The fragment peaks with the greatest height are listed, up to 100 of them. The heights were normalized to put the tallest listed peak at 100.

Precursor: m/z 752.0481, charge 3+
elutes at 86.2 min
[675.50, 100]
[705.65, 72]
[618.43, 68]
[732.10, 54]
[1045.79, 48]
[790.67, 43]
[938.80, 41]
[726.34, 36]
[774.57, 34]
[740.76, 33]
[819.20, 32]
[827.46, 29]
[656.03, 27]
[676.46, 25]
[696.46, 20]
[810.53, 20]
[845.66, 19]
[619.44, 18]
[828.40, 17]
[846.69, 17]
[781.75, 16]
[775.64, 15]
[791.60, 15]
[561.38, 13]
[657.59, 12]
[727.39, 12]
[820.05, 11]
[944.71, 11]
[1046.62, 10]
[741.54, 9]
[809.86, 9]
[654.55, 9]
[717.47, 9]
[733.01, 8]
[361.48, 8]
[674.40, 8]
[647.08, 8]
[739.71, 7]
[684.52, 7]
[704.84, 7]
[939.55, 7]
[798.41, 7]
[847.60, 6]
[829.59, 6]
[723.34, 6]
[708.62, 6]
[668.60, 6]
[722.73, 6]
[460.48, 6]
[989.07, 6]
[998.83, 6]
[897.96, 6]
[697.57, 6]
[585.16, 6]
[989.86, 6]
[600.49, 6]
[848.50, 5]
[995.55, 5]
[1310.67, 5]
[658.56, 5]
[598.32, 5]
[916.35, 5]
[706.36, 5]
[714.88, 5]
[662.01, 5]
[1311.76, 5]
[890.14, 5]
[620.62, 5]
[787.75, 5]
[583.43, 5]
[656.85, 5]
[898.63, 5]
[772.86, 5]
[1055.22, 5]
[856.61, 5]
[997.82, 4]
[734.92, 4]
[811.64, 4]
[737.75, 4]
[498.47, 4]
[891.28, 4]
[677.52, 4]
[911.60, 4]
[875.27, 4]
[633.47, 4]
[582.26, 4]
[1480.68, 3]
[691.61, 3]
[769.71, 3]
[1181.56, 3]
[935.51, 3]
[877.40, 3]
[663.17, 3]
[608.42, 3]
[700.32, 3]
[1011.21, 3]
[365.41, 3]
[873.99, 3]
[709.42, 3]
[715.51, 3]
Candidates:
#1 EMTAKGSTGMEILLSTLENTK, 35%
#2 something unlisted, 65%
Precursor neutral mass: 2253.122 Da
Fragment ions:
675.50,b13^2
705.65,y6
618.43,b6
732.10,b14^2
1045.79,b20-H2O^2
774.57,y7-H2O
819.20,y15^2
696.46,y12^2
845.66,b9-H2O
619.44,b6+i
775.64,y7-H2O+i
561.38,b5
600.49,b6-H2O
997.82,y19^2

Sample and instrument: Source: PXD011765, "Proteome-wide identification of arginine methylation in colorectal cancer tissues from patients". Derived from Homo sapiens. Recorded for this sample: material: colon tumour tissue, pooled from 10 patients; clinical group: colorectal cancer stage II and III. Protease: trypsin. The fragmentation method was CID, and the measurements were made on LTQ Orbitrap Velos. Fragment tolerance: 0.5 m/z.